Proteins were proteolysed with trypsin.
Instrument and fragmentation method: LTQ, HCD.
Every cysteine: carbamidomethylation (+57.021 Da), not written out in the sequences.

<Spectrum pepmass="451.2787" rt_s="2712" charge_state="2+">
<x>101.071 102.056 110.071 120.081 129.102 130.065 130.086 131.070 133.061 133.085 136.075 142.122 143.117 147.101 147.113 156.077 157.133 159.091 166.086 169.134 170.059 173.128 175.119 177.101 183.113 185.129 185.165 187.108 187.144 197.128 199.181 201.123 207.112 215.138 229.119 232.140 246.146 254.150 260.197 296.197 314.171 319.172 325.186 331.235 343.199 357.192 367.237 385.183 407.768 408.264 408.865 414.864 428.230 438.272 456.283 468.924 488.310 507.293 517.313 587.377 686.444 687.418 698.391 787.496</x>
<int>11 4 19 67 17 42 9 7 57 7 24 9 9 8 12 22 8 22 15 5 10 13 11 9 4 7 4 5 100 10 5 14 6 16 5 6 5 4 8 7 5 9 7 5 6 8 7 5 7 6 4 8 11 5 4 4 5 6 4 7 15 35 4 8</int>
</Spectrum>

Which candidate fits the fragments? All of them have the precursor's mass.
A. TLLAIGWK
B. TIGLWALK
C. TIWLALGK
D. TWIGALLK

(B)

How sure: very high
Fragment matches: a2 = 187.14 | y6 = 687.42 | W immonium = 159.09 | y1-H2O = 129.10 | b2 = 215.14 | y1 = 147.11 | internal GLWA = 428.23 | b2-H2O = 197.13 | y1-NH3 = 130.09 | y2 = 260.20 | internal GLW = 357.19 | b4-H2O = 367.24 | y3 = 331.24 | b3-H2O = 254.15 | y4 = 517.31